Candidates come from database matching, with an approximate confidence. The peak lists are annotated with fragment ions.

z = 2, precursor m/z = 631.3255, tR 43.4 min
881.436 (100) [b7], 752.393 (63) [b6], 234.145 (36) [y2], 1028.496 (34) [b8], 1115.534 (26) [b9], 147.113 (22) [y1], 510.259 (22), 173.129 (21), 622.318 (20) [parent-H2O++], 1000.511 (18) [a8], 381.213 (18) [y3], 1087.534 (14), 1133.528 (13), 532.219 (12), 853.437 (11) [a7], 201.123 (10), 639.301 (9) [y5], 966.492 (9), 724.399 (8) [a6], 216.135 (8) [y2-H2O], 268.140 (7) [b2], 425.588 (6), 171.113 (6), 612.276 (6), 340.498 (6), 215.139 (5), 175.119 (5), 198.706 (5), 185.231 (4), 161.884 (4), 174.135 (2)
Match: [Gln->pyro-Glu]-QRELLEEFSK
Confidence: 99%
Modified residues: cyclisation to pyroglutamate on the N-terminus
Theoretical neutral mass: 1260.6350 Da
Explained intensity: 72%
Cleavages seen: 6 of 9
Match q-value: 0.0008

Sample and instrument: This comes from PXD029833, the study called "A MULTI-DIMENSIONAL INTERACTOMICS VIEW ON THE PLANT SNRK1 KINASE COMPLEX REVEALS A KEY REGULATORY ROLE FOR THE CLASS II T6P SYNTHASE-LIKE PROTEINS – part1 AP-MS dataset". The biological material was derived from Arabidopsis thaliana. Enzyme: trypsin.